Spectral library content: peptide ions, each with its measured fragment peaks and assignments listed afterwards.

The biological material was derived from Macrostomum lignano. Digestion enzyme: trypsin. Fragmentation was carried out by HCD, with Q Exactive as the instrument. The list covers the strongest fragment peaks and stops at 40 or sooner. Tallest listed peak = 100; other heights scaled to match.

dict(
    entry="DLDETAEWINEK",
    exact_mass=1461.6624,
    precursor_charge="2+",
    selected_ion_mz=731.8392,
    masses=[101.072, 102.055, 104.108, 120.081, 122.081, 129.102, 130.086, 132.077, 134.994, 147.113, 159.092, 167.020, 175.119, 183.113, 184.073, 199.181, 201.124, 210.545, 215.140, 217.082, 226.083, 227.176, 229.119, 245.077, 258.145, 276.155, 302.134, 328.114, 344.145, 346.124, 373.172, 390.199, 503.283, 543.351, 689.363, 818.406, 889.443, 990.490, 1119.533, 1234.558],
    heights=[5, 5, 7, 6, 8, 19, 5, 5, 8, 11, 7, 9, 6, 8, 10, 12, 100, 7, 5, 8, 5, 7, 30, 19, 5, 6, 5, 6, 18, 7, 8, 30, 15, 7, 15, 10, 12, 12, 5, 9],
    annotation=["", "E immonium", "", "", "", "y(1)-H2O", "y(1)-NH3", "", "", "y(1)", "W immonium", "", "", "", "", "", "a(2)", "", "", "int(DE-CO)", "", "", "b(2)", "int(DE)", "y(2)-H2O", "y(2)", "int(ETA)", "int(DET-H2O)", "b(3)", "int(DET)", "y(3)-NH3", "y(3)", "y(4)", "", "y(5)", "y(6)", "y(7)", "y(8)", "y(9)", "y(10)"]
)
Assignment confidence: 99%

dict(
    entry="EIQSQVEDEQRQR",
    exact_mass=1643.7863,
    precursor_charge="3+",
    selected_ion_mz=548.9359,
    masses=[101.071, 110.072, 129.066, 129.102, 131.082, 147.113, 155.082, 159.077, 175.119, 197.129, 211.509, 211.522, 213.124, 215.139, 216.098, 225.123, 226.155, 242.114, 244.166, 258.146, 294.172, 353.182, 355.161, 358.694, 416.206, 420.217, 442.192, 462.224, 480.729, 530.263, 578.257, 585.781, 594.291, 596.268, 598.320, 637.808, 693.326, 701.838, 742.374, 839.427],
    heights=[16, 7, 10, 24, 27, 8, 11, 46, 11, 35, 8, 18, 18, 35, 10, 8, 14, 14, 100, 11, 7, 8, 31, 19, 6, 34, 6, 6, 12, 15, 10, 7, 5, 71, 18, 35, 16, 17, 15, 54],
    annotation=["Q immonium", "", "", "", "", "", "", "", "y(1)", "", "", "", "", "a(2)", "", "b(2)-H2O", "", "", "", "", "y(4)++", "b(3)-H2O", "", "y(5)++", "y(6)++", "", "", "", "y(7)++", "y(8)++", "", "y(9)-NH3++", "y(9)++", "", "", "y(10)++", "y(11)-NH3++", "y(11)++", "", ""]
)
Assignment confidence: 99%

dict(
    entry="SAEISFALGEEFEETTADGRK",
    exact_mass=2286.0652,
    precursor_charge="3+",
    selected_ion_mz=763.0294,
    masses=[101.072, 102.055, 104.108, 120.081, 122.082, 129.102, 131.082, 134.993, 135.081, 136.076, 147.113, 159.077, 165.076, 167.020, 169.086, 175.119, 184.073, 187.071, 197.129, 201.123, 207.113, 210.884, 215.139, 235.108, 240.134, 242.113, 288.119, 306.145, 318.181, 360.235, 734.830, 748.396, 791.371, 826.893, 877.439, 943.943, 1006.480, 1153.549, 1156.542, 1468.653],
    heights=[13, 29, 26, 49, 19, 57, 64, 26, 26, 33, 13, 100, 14, 28, 14, 16, 43, 13, 13, 15, 13, 22, 22, 27, 21, 13, 77, 33, 16, 35, 24, 17, 23, 22, 19, 21, 20, 20, 48, 22],
    annotation=["", "E immonium", "", "F immonium", "", "y(1)-H2O", "a(2)", "", "", "", "y(1)", "b(2)", "", "", "", "", "", "int(GE)", "", "int(IS)", "int(SF-CO)", "", "", "int(SF)", "", "", "b(3)", "int(SFA)", "", "y(3)", "y(13)++", "y(7)", "y(14)++", "y(15)++", "y(8)", "y(17)++", "y(9)", "y(10)", "", "y(13)"]
)
Assignment confidence: 99%